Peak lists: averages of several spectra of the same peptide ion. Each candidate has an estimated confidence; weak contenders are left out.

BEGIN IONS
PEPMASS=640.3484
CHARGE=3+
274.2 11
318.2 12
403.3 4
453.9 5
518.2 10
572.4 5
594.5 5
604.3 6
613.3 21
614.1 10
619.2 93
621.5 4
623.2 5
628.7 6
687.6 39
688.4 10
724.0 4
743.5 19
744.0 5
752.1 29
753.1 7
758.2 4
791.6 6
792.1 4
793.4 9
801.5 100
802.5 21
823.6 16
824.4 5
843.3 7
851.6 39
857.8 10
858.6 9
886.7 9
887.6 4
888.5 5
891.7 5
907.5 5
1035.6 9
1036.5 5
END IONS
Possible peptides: {"M(ox)GLVEPLKELFKDEVR": "99%"}
Modified residues: oxidation on M1; Chemical formula: C86H143N21O26S; Calculated monoisotopic mass: 1918.0234 Da; Intensity explained: 47%; Bonds covered: 10 of 15; Species: Escherichia coli
Annotation:
- y2, 274.2
- y3, 403.3
- y6, 793.4
- y7++, 453.9
- y8, 1035.6
- y11++, 687.6
- y12++, 752.1
- y13++, 801.5
- y14++, 857.8
- y15++, 886.7
- b3, 318.2
- b14++, 823.6
- y7-H2O, 888.5
- y4 or y8++, 518.2
- y8 isotope, 1036.5

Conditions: Sample: Escherichia coli. Fragmentation mode: CID. Low-resolution MS/MS; allow 0.5 m/z on fragment masses.